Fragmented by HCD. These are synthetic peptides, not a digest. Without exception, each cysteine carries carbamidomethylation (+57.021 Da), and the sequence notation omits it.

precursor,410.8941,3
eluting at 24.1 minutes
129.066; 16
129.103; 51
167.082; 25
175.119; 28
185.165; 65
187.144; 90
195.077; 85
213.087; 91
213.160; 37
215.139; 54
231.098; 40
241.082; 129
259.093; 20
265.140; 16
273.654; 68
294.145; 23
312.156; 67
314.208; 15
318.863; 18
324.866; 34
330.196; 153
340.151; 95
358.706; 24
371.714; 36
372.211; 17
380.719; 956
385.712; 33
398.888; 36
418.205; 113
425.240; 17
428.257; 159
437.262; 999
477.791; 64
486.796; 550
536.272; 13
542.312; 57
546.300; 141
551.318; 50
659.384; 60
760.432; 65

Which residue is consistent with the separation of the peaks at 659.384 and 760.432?
The distance between the peaks is 101.048, which fits the residue mass of threonine (T), 101.048.

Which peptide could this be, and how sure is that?
EEVLTLKNER (prob. 0.99)

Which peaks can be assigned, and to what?
y1 at 175.119; VL-CO internal at 185.165; LT-CO internal at 187.144; VL internal at 213.160; LT internal at 215.139; a2 at 231.098; b2-H2O at 241.082; b2 at 259.093; y4-NH3 2+ at 265.140; y4 2+ at 273.654; VLT internal at 314.208; y8 3+ at 324.866; y5 2+ at 330.196; b3-H2O at 340.151; y6-H2O 2+ at 371.714; y6 2+ at 380.719; y3 at 418.205; y7-H2O 2+ at 428.257; y7 2+ at 437.262; y8-H2O 2+ at 477.791; y8 2+ at 486.796; y9-H2O 2+ at 542.312; y4 at 546.300; y9 2+ at 551.318; y5 at 659.384; y6 at 760.432